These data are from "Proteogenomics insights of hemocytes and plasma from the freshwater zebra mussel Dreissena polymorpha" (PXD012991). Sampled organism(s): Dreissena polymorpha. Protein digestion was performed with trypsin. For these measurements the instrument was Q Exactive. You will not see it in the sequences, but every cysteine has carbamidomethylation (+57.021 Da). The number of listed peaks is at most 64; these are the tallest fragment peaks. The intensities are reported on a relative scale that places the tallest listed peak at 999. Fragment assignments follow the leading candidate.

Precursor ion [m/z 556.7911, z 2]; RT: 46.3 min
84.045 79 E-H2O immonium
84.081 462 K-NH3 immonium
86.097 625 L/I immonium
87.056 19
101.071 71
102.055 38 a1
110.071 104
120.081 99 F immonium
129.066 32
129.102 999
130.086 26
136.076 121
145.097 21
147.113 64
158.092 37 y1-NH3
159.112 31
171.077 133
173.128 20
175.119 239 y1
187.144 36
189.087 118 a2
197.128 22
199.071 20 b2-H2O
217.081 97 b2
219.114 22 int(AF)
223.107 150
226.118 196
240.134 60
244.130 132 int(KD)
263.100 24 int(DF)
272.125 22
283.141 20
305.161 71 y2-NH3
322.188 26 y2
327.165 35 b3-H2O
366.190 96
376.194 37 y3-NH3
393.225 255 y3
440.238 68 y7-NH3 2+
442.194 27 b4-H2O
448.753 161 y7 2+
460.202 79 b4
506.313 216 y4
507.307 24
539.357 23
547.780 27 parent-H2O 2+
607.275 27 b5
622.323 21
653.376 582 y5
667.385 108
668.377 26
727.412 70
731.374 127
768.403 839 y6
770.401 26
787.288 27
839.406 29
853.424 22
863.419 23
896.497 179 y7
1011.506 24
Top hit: ESKDFIAFR
Posterior probability: 50%
Lower-ranked matches: ESDKFIAFR 25%
Measured neutral mass: 1111.568 Da